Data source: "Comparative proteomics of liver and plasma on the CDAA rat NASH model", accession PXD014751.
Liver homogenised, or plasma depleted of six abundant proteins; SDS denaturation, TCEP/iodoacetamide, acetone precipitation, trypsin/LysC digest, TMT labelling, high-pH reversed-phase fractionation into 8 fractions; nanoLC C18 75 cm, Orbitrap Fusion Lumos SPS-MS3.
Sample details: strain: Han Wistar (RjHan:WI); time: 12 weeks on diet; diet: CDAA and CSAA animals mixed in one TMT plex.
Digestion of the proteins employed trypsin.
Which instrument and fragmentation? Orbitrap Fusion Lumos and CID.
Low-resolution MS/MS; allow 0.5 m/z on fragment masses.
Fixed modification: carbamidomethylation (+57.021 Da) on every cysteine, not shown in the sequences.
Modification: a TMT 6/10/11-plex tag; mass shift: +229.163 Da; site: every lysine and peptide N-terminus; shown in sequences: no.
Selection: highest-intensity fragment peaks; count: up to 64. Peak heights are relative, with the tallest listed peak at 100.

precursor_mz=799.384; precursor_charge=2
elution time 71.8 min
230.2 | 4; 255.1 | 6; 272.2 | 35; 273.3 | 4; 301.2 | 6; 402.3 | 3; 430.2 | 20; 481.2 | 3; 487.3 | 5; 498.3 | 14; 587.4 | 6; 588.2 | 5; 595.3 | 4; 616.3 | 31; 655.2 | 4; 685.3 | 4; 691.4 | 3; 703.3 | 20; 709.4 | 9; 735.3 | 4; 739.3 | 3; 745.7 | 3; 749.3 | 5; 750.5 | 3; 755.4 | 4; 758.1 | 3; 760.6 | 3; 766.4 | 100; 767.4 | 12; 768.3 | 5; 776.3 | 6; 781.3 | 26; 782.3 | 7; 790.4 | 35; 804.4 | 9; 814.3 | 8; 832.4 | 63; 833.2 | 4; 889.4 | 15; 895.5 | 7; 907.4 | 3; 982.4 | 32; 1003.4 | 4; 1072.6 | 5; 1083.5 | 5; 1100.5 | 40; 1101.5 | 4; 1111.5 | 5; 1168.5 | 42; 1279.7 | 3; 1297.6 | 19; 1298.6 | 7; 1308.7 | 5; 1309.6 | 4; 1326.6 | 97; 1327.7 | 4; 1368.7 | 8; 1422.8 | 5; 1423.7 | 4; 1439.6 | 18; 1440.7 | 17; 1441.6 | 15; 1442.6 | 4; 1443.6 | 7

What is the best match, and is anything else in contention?
- AEGESEGPNPEPR: 0.99

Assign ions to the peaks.
y2-NH3 (255.1) | y2 (272.2) | b1 (301.2) | a2 (402.3) | b2 (430.2) | y4-NH3 (481.2) | b3 (487.3) | y4 (498.3) | y5-NH3 (595.3) | b4 (616.3) | b5-H2O (685.3) | y6-H2O (691.4) | b5 (703.3) | y6 (709.4) | y7-NH3 (749.3) | y7 (766.4) | y7 13C (767.4) | precursor-H2O^2 (790.4) | a6 (804.4) | b6-H2O (814.3) | b6 (832.4) | b6 13C (833.2) | b7 (889.4) | y8 (895.5) | y9 (982.4) | b9-NH3 (1083.5) | b9 (1100.5) | b9 13C (1101.5) | y10 (1111.5) | y11 (1168.5) | y12-H2O (1279.7) | y12 (1297.6) | b11-H2O (1308.7) | b11 (1326.6) | b11 13C (1327.7)

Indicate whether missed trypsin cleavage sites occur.
No missed sites.

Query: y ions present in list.
y2, y4, y6, y7, y8, y9, y10, y11 and y12.